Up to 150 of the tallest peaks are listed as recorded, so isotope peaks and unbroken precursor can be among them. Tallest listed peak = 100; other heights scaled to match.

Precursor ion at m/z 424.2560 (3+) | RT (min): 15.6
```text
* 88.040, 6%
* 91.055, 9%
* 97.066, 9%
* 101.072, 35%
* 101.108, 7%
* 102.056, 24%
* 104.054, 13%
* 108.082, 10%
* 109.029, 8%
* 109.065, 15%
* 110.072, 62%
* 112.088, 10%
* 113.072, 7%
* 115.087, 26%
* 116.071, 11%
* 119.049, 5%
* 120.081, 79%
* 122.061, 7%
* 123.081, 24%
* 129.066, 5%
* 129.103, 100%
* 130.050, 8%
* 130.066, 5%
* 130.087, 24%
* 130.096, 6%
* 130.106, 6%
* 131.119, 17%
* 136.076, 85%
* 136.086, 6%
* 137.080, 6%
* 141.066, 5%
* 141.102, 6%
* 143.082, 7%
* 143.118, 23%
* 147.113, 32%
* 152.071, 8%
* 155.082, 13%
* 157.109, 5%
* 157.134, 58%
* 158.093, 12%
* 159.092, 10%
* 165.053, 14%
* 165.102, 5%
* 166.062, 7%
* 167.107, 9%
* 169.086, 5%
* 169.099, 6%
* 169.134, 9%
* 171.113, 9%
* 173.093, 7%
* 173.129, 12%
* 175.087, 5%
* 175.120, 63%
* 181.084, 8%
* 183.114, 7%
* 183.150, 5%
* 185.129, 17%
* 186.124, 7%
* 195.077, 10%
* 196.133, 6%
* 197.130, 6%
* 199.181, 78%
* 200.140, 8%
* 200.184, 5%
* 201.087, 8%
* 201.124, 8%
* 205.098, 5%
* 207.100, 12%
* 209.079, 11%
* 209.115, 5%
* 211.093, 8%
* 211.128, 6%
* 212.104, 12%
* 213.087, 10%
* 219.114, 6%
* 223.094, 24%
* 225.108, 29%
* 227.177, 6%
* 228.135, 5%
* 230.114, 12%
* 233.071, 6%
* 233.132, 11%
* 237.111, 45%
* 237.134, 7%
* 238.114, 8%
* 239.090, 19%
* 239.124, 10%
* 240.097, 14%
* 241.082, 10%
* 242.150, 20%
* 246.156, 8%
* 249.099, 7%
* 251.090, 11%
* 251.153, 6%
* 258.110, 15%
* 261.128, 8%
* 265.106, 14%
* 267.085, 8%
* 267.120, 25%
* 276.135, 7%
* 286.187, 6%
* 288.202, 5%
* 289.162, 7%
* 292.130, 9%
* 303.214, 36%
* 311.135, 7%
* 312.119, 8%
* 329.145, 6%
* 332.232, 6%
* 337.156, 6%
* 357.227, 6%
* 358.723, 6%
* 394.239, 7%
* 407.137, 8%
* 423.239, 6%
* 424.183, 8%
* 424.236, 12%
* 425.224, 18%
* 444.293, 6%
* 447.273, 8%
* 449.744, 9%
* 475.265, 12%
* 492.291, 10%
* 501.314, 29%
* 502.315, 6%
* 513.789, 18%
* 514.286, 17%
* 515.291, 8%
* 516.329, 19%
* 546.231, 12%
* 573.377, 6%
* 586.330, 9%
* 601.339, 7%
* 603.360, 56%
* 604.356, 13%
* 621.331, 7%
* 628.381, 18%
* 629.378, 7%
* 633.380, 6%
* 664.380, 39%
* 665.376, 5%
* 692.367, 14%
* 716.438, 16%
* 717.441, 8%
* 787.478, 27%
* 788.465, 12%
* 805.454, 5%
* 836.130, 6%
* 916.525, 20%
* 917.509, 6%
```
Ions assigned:
* 129.103 = y1-H2O
* 199.181 = a2
* 603.360 = y5
* 303.214 = y2
* 101.072 = immonium Q
* 147.113 = y1
* 787.478 = y7
* 102.056 = immonium E
* 130.087 = y1-NH3
* 916.525 = y8
* 516.329 = y4
* 513.789 = y9-H2O++
* 514.286 = y9-H2O++ isotope
* 716.438 = y6
* 112.088 = immonium R-NH3
* 586.330 = y5-NH3
* 717.441 = y6 isotope
* 101.108 = immonium K
* 394.239 = y7++
* 358.723 = y6++
* 227.177 = b2
* 286.187 = y2-NH3
* 200.184 = a2 isotope
Peptide matches:
#1 IIQEALSNVRK	99%
PTMs: none | Elemental formula: C55H99N17O17 | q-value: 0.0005 | Taxon: Nitrospira moscoviensis | Observed mass: 1269.746 Da | Residues whose order the peaks leave open: N8-V9

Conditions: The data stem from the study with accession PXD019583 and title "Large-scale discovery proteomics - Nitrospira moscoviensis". Source species: Nitrospira moscoviensis. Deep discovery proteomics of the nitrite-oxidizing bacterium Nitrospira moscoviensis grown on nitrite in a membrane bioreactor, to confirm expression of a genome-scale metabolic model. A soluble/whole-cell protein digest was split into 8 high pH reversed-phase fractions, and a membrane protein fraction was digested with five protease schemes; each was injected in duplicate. Sample details: strain: M-1; genome: NZ_CP011801.1; material: cells; medium: NOB mineral salts medium with nitrite; setting: membrane bioreactor, steady state; extract: membrane protein fraction (DDM solubilised). Digestion enzyme: trypsin. Acquisition was done on Q Exactive.